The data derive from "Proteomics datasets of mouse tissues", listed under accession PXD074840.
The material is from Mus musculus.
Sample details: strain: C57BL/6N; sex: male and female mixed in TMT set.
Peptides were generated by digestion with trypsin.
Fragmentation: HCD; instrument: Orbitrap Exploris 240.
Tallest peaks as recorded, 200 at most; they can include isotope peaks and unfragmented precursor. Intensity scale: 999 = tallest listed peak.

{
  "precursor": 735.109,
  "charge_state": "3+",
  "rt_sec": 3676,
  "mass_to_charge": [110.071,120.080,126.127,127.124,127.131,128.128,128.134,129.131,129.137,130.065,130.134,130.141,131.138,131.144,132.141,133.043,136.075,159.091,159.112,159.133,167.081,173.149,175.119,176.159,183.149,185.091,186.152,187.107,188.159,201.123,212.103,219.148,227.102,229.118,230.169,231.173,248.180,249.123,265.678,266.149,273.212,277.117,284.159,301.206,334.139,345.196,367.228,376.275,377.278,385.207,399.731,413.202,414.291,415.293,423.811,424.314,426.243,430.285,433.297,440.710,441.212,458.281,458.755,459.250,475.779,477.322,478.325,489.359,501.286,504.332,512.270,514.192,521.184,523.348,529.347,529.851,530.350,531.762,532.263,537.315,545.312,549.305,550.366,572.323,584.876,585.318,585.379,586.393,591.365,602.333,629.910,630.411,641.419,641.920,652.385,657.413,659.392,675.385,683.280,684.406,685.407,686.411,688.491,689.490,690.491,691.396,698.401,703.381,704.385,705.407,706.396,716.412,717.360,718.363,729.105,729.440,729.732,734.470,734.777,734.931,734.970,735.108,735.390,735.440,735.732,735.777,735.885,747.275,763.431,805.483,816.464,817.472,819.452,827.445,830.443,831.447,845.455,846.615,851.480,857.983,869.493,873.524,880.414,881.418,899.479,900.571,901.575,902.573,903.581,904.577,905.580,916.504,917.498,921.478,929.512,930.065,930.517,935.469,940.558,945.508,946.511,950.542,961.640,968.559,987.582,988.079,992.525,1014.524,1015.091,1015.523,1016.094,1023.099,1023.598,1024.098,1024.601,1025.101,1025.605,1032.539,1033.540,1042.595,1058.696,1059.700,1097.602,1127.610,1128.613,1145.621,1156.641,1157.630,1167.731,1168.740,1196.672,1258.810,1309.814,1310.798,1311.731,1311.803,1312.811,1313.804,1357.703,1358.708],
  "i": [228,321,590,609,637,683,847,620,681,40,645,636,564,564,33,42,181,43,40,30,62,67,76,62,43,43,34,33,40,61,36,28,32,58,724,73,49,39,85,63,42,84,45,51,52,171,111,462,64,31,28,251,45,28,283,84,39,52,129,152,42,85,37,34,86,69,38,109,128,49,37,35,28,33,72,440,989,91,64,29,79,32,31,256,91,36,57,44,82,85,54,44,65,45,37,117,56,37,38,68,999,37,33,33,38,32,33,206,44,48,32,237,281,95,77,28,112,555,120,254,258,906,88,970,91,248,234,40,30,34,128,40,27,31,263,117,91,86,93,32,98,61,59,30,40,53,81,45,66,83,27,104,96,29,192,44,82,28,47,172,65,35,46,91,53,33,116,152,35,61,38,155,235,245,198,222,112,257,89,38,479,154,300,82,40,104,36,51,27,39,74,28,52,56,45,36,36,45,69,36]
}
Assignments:
126.127	reporter ion
127.124	reporter ion
127.131	reporter ion
128.128	reporter ion
128.134	reporter ion
129.131	reporter ion
129.137	reporter ion
130.134	reporter ion
130.141	reporter ion
131.138	reporter ion
131.144	reporter ion
132.141	reporter ion isotope
230.169	intact tag
231.173	intact tag isotope
345.196	b1
376.275	y1
377.278	y1 isotope
413.202	internal SIPD
423.811	y3++
424.314	y3++ isotope
430.285	a2
458.281	b2
489.359	y2
529.851	y5++
545.312	b3
586.393	y6++
602.333	b4
629.910	y7++
630.411	y7++ isotope
675.385	a5
703.381	b5
704.385	b5 isotope
729.105	parent-H2O+++
729.440	parent-H2O+++ isotope
735.108	parent+++
735.440	parent+++ isotope
735.777	parent+++ 2nd isotope
816.464	b6
817.472	b6 isotope
846.615	y3
857.983	b12++
873.524	y12++
930.065	y13++
945.508	b7
946.511	b7 isotope
961.640	y4
1014.524	b8-H2O
1015.523	b8-H2O isotope
1032.539	b8
1033.540	b8 isotope
1058.696	y5
1059.700	y5 isotope
1127.610	b9-H2O
1128.613	b9-H2O isotope
1145.621	b9
1258.810	y7
1357.703	b11
1358.708	b11 isotope
Peptide call: (tmt)-DLSGTLESIPDK(tmt)LK(tmt)
ID confidence: 99%
Modifications: a TMT 6/10/11-plex tag on the N-terminus, a TMT 6/10/11-plex tag on K12 and a TMT 6/10/11-plex tag on K14
Monoisotopic mass: 2202.3080 Da
Intensity explained: 53%
Protein match: Apolipoprotein C-I (Apoc1, P34928)
Observed mass: 2202.305 Da
Order taken from the database: none